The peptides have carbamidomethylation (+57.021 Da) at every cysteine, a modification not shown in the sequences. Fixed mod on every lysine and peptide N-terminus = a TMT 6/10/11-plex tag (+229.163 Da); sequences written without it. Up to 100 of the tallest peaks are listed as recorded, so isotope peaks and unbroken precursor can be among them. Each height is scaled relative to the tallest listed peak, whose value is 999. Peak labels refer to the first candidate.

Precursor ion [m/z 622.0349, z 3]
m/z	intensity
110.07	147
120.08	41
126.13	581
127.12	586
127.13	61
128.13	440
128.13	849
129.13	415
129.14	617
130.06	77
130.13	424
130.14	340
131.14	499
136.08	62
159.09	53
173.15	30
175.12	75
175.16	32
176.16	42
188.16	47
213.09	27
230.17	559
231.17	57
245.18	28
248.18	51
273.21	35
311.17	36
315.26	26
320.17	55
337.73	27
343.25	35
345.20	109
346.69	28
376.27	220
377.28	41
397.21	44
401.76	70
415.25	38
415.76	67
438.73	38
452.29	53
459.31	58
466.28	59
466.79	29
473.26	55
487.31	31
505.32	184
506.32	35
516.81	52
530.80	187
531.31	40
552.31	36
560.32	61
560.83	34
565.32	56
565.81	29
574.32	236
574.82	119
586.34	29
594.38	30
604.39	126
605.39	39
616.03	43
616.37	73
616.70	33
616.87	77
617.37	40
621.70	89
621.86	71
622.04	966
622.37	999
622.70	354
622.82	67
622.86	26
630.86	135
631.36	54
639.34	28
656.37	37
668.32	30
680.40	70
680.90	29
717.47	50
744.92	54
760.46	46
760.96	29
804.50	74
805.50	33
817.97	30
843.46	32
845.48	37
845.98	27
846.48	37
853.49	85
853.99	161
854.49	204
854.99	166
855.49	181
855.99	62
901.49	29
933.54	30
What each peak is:
376.27,y(1) +K
505.32,y(2) +E
604.39,y(3) +V
717.47,y(4) +L
804.50,y(5) +S
933.54,y(6) +E
760.46,y(9)²⁺ +KQT
345.20,b(1) +D
415.76,b(3)²⁺ +KQ
466.28,b(4)²⁺ +T
530.80,b(5)²⁺ +E
574.32,b(6)²⁺ +S
630.86,b(7)²⁺ +L
680.40,b(8)²⁺ +V
744.92,b(9)²⁺ +E
487.31,y(2)-H2O
565.32,b(6)-H2O²⁺
616.03,p-H2O³⁺
616.37,p-NH3³⁺
622.04,p³⁺
230.17,whole tag
126.13,tag reporter
127.12,tag reporter
127.13,tag reporter
128.13,tag reporter
128.13,tag reporter
129.13,tag reporter
129.14,tag reporter
130.13,tag reporter
130.14,tag reporter
131.14,tag reporter
231.17,whole tag iso1
377.28,y(1) iso1
466.79,b(4)²⁺ iso1
506.32,y(2) iso1
531.31,b(5)²⁺ iso1
565.81,b(6)-H2O²⁺ iso1
574.82,b(6)²⁺ iso1
605.39,y(3) iso1
616.70,p-NH3³⁺ iso1
622.37,p³⁺ iso1
622.70,p³⁺ iso2
631.36,b(7)²⁺ iso1
680.90,b(8)²⁺ iso1
760.96,y(9)²⁺ iso1
805.50,y(5) iso1
Shortlist: {"DKQTESLVEK": "secure"}
Precursor mass error: -5.0 ppm | Measured neutral mass: 1863.083 Da | Residues whose order the peaks leave open: K2-Q3

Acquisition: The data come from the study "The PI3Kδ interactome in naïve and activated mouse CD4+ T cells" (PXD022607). Organism(s): Mus musculus. Conditions of this sample: material: CD4+ T cell blasts; extract: streptavidin affinity purification; mixed: p110δ-AviTag vs control pull-down, unstimulated vs TCR-stimulated. Digestion: trypsin. The measurements used Q Exactive Plus as the mass spectrometer and HCD for fragmentation.